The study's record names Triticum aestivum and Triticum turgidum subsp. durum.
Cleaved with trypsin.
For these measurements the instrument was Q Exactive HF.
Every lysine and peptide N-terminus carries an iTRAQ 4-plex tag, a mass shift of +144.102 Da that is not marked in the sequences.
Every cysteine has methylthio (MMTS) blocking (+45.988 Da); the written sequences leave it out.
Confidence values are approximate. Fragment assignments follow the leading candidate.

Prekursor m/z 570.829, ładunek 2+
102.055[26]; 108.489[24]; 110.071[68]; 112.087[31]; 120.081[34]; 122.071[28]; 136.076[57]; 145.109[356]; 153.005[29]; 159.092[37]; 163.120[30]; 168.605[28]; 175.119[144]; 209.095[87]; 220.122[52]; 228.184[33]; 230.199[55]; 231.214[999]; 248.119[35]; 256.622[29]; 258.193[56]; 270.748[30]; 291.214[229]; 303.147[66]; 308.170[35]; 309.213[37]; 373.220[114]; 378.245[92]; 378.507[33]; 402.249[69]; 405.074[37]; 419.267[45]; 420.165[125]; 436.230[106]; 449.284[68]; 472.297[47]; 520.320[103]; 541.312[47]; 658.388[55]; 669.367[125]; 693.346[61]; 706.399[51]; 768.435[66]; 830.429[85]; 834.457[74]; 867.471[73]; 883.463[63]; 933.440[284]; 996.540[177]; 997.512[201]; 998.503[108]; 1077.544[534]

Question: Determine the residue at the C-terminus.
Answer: That is lysine (K).

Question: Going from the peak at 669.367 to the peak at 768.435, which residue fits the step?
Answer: The peaks are 99.068 apart, matching valine (V) with residue mass 99.068.

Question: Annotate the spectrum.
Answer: 291.21: y1 +K; 669.37: y4 +SYQ; 768.44: y5 +V; 883.46: y6 +D; 258.19: b1 +L; 373.22: b2 +D; 402.25: y2-17; 541.31: b4-18; 230.20: a1; 136.08: Y immonium; 145.11: cleaved tag

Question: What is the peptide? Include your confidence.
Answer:
1. LDVSYQK (confidence 99%)